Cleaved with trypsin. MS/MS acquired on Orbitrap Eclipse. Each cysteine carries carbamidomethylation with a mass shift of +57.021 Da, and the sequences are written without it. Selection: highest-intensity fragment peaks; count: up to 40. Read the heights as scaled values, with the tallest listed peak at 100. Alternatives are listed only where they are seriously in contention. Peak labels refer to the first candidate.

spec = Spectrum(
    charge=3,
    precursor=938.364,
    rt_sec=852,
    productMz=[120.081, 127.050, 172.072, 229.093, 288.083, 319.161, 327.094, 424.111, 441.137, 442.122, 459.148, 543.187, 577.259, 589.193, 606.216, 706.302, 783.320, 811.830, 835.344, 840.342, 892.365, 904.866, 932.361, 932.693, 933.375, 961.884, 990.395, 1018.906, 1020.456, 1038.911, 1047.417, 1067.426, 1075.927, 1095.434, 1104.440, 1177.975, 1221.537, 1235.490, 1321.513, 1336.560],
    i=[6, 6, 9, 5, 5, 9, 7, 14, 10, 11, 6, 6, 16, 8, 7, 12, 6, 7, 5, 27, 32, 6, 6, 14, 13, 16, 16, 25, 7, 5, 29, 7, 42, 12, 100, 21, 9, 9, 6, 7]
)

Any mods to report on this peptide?
Nope.

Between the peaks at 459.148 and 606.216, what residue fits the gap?
The distance between the peaks is 147.068, which fits the residue mass of phenylalanine (F), 147.068.

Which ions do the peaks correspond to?
1104.440 -> y26++ | 1075.927 -> y25++ | 892.365 -> y9+ | 1047.417 -> y24++ | 840.342 -> y18++ | 1018.906 -> y23++ | 1177.975 -> y27++ | 961.884 -> y21++ | 990.395 -> y22++ | 577.259 -> y6+ | 932.693 -> prec-NH3+++ | 933.375 -> y20++ | 706.302 -> y7+ | 1095.434 -> y26-H2O++ | 442.122 -> b5-NH3+ | 441.137 -> b5-H2O+ | 1235.490 -> y28++ | 172.072 -> b2+ | 1221.537 -> y12+ | 319.161 -> y3+ | 589.193 -> b6-NH3+ | 811.830 -> y17++ | 327.094 -> b4-NH3+ | 1336.560 -> y13+ | 606.216 -> b6+ | 1020.456 -> y10+ | 120.081 -> imm(F) | 932.361 -> prec-H2O+++ | 1321.513 -> y30++ | 904.866 -> y19++ | 783.320 -> y16++ | 459.148 -> b5+ | 229.093 -> b3+ | 288.083 -> internal GDD | 835.344 -> y8+ | 1038.911 -> y24-NH3++

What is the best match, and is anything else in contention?
GNGDDFGGGGGGGEGGGGDDSNKGEEGSNGDK - 0.99